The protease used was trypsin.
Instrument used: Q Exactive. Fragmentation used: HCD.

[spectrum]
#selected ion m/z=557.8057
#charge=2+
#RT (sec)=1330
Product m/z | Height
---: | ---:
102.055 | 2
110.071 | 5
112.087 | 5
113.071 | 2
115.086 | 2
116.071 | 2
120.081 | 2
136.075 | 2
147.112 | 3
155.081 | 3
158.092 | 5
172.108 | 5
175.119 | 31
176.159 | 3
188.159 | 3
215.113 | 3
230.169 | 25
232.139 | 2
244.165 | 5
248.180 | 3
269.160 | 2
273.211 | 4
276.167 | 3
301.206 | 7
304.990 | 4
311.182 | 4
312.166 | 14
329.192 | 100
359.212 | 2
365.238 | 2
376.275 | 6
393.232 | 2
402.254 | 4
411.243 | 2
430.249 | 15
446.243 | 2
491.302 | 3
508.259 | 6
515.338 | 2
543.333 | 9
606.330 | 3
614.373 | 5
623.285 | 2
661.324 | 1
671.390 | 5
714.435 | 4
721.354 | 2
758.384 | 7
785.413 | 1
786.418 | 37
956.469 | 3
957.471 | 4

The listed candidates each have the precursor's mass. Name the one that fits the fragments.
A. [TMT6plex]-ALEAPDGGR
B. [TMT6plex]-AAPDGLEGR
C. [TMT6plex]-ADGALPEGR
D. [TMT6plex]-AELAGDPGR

Candidate D, [TMT6plex]-AELAGDPGR.

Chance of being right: 99%
Annotation:
imm(E): 102.055
imm(R-17): 112.087
int. PG: 155.081
y1-17: 158.092
y1: 175.119
y2-17: 215.113
cleaved tag: 230.169
y2: 232.139
a1: 273.211
b1: 301.206
y3-18: 311.182
y3-17: 312.166
y3: 329.192
a2: 402.254
b2: 430.249
a3: 515.338
b3: 543.333
b4: 614.373
b5: 671.390
b6: 786.418